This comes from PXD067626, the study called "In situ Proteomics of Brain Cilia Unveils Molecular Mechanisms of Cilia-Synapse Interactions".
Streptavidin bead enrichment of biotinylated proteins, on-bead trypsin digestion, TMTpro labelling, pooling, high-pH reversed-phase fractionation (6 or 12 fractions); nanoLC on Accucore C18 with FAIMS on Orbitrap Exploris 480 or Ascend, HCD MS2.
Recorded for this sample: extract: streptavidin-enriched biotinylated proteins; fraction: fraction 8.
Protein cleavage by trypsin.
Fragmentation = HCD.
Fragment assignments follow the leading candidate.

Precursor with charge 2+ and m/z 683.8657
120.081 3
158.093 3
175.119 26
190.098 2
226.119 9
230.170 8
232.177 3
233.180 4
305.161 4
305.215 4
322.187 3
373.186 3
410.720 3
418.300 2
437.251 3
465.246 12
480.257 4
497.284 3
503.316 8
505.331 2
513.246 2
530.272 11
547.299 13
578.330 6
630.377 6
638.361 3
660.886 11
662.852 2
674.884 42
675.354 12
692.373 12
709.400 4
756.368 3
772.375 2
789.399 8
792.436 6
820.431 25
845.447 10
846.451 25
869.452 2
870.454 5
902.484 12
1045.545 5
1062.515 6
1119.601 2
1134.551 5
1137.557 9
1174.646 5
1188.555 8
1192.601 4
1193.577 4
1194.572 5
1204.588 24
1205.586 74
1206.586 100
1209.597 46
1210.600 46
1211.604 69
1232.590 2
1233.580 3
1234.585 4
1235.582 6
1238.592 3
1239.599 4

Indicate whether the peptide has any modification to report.
Yes, the peptide is modified: a TMTpro tag on the N-terminus and carbamidomethylation on C1.

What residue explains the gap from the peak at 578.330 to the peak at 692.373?
That is a gap of 114.043, so it matches asparagine (N) (residue mass 114.043).

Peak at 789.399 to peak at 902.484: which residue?
The two peaks differ by 113.085; this matches leucine or isoleucine (L/I), residue mass 113.084.

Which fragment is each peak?
m/z 120.08: immonium F
m/z 158.09: y1-NH3
m/z 175.12: y1
m/z 305.16: y2-NH3
m/z 305.22: tag ion
m/z 322.19: y2
m/z 373.19: PQF internal
m/z 437.25: a1
m/z 465.25: b1
m/z 530.27: y4-NH3
m/z 547.30: y4
m/z 578.33: b2
m/z 675.35: y5
m/z 692.37: b3
m/z 772.38: y6-NH3
m/z 789.40: y6
m/z 792.44: a4
m/z 820.43: b4
m/z 902.48: y7
m/z 1045.55: b6
m/z 1192.60: b7

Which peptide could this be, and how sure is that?
[TMTpro]-C[Carbamidomethyl]INQPQFR (99%)